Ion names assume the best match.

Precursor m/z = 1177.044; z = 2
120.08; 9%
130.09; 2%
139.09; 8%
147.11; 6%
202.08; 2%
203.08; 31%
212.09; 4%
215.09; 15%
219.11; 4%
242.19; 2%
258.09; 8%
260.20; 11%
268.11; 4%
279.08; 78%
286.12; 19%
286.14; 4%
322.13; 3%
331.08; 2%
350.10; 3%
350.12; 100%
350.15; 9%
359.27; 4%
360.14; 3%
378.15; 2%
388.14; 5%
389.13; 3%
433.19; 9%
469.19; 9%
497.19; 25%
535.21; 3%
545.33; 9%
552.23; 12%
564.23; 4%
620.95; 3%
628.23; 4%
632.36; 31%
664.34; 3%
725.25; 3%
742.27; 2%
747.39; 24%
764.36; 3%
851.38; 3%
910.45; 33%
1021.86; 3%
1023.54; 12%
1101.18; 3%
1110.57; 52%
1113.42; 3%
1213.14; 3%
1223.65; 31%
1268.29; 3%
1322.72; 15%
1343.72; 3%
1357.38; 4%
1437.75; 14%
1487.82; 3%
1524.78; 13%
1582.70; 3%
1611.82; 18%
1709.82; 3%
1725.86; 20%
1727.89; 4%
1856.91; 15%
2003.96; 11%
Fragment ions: 147.11 (y1 +K), 260.20 (y2 +I), 359.27 (y3 +V), 545.33 (y5 +GE), 632.36 (y6 +S), 747.39 (y7 +D), 910.45 (y8 +Y), 1023.54 (y9 +L), 1110.57 (y10 +S), 1223.65 (y11 +L), 1322.72 (y12 +V), 1437.75 (y13 +D), 1524.78 (y14 +S), 1611.82 (y15 +S), 1725.86 (y16 +N), 1856.91 (y17 +M), 2003.96 (y18 +F), 279.08 (b2 +MM[+15.9949]), 350.12 (b3 +A), 497.19 (b4 +F), 628.23 (b5 +M), 742.27 (b6 +N), 130.09 (y1-NH3), 242.19 (y2-H2O), 215.09 (b2-CH4SO), 286.12 (b3-CH4SO), 433.19 (b4-CH4SO), 564.23 (b5-CH4SO), 725.25 (b6-NH3), 322.13 (a3), 469.19 (a4), 202.08 (NS internal), 219.11 (AF internal), 286.14 (GEV internal), 350.15 (AFM internal), 389.13 (DSGE internal), 120.08 (immonium F)
Sequence: MM[+15.9949]AFMNSSDVLSLYDSGEVIK
Confidence in the match: toss-up, 60%
Other possibilities: M[+15.9949]MAFMNSSDVLSLYDSGEVIK, toss-up, 40%
Protein match: Tellurite resistance TerB (THSYN_05220, A0A2K8U4S7)
Protein positions: 58-78
Taxon: Candidatus Thiodictyon

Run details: Organism(s): Candidatus Thiodictyon syntrophicum str. Cad16. The sample: strain: Cad16T; genome: GCA_002813775.1; material: cells from in situ dialysis bag culture; medium: autotrophic Pfennig's medium II; setting: Lake Cadagno chemocline, in situ. The protein sample was treated with trypsin for digestion. Spectra from Q Exactive, fragmentation method HCD.